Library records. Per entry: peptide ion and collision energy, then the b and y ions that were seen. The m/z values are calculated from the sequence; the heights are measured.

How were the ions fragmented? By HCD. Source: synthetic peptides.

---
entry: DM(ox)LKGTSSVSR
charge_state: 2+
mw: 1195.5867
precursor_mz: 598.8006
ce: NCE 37
peakList:
  - mz: 693.3526
    int: 1000
    annotation: "y7"
  - mz: 821.4476
    int: 330
    annotation: "y8"
  - mz: 263.0696
    int: 280
    annotation: "b2"
  - mz: 411.2274
    int: 170
    annotation: "y8^2"
  - mz: 175.1190
    int: 150
    annotation: "y1"
  - mz: 934.5316
    int: 150
    annotation: "y9"
  - mz: 636.3311
    int: 120
    annotation: "y6"
  - mz: 535.2834
    int: 100
    annotation: "y5"
  - mz: 541.2872
    int: 80
    annotation: "y10^2"
  - mz: 467.7694
    int: 70
    annotation: "y9^2"
  - mz: 376.1537
    int: 30
    annotation: "b3"
  - mz: 262.1510
    int: 20
    annotation: "y2"
  - mz: 448.2514
    int: 20
    annotation: "y4"

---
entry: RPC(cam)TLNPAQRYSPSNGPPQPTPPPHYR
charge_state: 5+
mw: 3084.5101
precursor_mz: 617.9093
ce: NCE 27
peakList:
  - mz: 900.4339
    int: 1000
    annotation: "b16^2"
  - mz: 383.7034
    int: 828
    annotation: "y6^2"
  - mz: 766.3995
    int: 591
    annotation: "y6"
  - mz: 964.4999
    int: 527
    annotation: "y8"
  - mz: 742.3665
    int: 376
    annotation: "b6"
  - mz: 429.5595
    int: 355
    annotation: "y11^3"
  - mz: 595.3093
    int: 312
    annotation: "y10^2"
  - mz: 722.8593
    int: 312
    annotation: "b12^2"
  - mz: 600.6251
    int: 280
    annotation: "b16^3"
  - mz: 643.8356
    int: 258
    annotation: "y11^2"
  - mz: 871.9232
    int: 226
    annotation: "b15^2"
  - mz: 482.7536
    int: 204
    annotation: "y8^2"
  - mz: 628.3235
    int: 172
    annotation: "b5"
  - mz: 814.9017
    int: 172
    annotation: "b14^2"
  - mz: 572.2939
    int: 161
    annotation: "y4"
  - mz: 669.3467
    int: 151
    annotation: "y5"
  - mz: 515.2395
    int: 140
    annotation: "b4"
  - mz: 371.6869
    int: 118
    annotation: "b6^2"
  - mz: 335.1770
    int: 97
    annotation: "y5^2"
  - mz: 806.3975
    int: 86
    annotation: "b22^3"
  - mz: 420.2133
    int: 75
    annotation: "b7^2"
  - mz: 455.7318
    int: 54
    annotation: "b8^2"
  - mz: 672.3464
    int: 54
    annotation: "y12^2"
  - mz: 679.3433
    int: 54
    annotation: "b11^2"
  - mz: 397.2086
    int: 43
    annotation: "y10^3"
  - mz: 448.5667
    int: 43
    annotation: "y12^3"
  - mz: 867.4471
    int: 43
    annotation: "y7"
  - mz: 254.1611
    int: 32
    annotation: "b2"
  - mz: 322.1715
    int: 32
    annotation: "y8^3"
  - mz: 597.8116
    int: 32
    annotation: "b10^2"
  - mz: 665.3269
    int: 32
    annotation: "b18^3"
  - mz: 729.3679
    int: 32
    annotation: "y13^2"
  - mz: 782.0576
    int: 32
    annotation: "y21^3"
  - mz: 946.4579
    int: 32
    annotation: "y17^2"
  - mz: 1061.5160
    int: 32
    annotation: "b19^2"
  - mz: 175.1190
    int: 21
    annotation: "y1"
  - mz: 286.6506
    int: 21
    annotation: "y4^2"
  - mz: 314.6654
    int: 21
    annotation: "b5^2"
  - mz: 434.2272
    int: 21
    annotation: "y7^2"
  - mz: 475.2412
    int: 21
    annotation: "y3"
  - mz: 546.7829
    int: 21
    annotation: "y9^2"
  - mz: 683.3414
    int: 21
    annotation: "y18^3"
  - mz: 821.4102
    int: 21
    annotation: "y15^2"
  - mz: 1189.6113
    int: 21
    annotation: "y10"
  - mz: 338.1823
    int: 11
    annotation: "y2"
  - mz: 414.1918
    int: 11
    annotation: "b3"
  - mz: 632.9760
    int: 11
    annotation: "b17^3"
  - mz: 708.0131
    int: 11
    annotation: "b19^3"

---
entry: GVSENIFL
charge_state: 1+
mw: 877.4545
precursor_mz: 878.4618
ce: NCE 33
peakList:
  - mz: 600.2988
    int: 1000
    annotation: "b6"
  - mz: 487.2147
    int: 562
    annotation: "b5"
  - mz: 279.1703
    int: 438
    annotation: "y2"
  - mz: 244.1292
    int: 292
    annotation: "b3"
  - mz: 157.0972
    int: 229
    annotation: "b2"
  - mz: 373.1718
    int: 229
    annotation: "b4"
  - mz: 747.3672
    int: 229
    annotation: "b7"

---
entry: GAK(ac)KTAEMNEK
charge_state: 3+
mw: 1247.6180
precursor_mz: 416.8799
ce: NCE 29
peakList:
  - mz: 560.7870
    int: 1000
    annotation: "y9^2"
  - mz: 521.2388
    int: 560
    annotation: "y4"
  - mz: 822.3662
    int: 470
    annotation: "y7"
  - mz: 650.2814
    int: 420
    annotation: "y5"
  - mz: 129.0659
    int: 370
    annotation: "b2"
  - mz: 390.1983
    int: 370
    annotation: "y3"
  - mz: 147.1128
    int: 250
    annotation: "y1"
  - mz: 721.3185
    int: 250
    annotation: "y6"
  - mz: 299.1714
    int: 230
    annotation: "b3"
  - mz: 475.7342
    int: 220
    annotation: "y8^2"
  - mz: 276.1554
    int: 160
    annotation: "y2"
  - mz: 950.4612
    int: 110
    annotation: "y8"
  - mz: 528.3140
    int: 70
    annotation: "b5"
  - mz: 596.3055
    int: 70
    annotation: "y10^2"
  - mz: 599.3511
    int: 70
    annotation: "b6"
  - mz: 728.3937
    int: 70
    annotation: "b7"
  - mz: 430.2207
    int: 50
    annotation: "b8^2"
  - mz: 300.1792
    int: 40
    annotation: "b6^2"
  - mz: 427.2664
    int: 40
    annotation: "b4"
  - mz: 264.6606
    int: 30
    annotation: "b5^2"
  - mz: 261.1230
    int: 20
    annotation: "y4^2"
  - mz: 364.7005
    int: 10
    annotation: "b7^2"
  - mz: 859.4342
    int: 10
    annotation: "b8"

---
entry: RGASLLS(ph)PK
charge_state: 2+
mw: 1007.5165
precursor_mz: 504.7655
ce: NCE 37
peakList:
  - mz: 485.2831
    int: 1000
    annotation: "b5"
  - mz: 244.1656
    int: 720
    annotation: "y2"
  - mz: 598.3671
    int: 450
    annotation: "b6"
  - mz: 147.1128
    int: 290
    annotation: "y1"
  - mz: 372.1990
    int: 240
    annotation: "b4"
  - mz: 285.1670
    int: 80
    annotation: "b3"
  - mz: 411.1639
    int: 20
    annotation: "y3"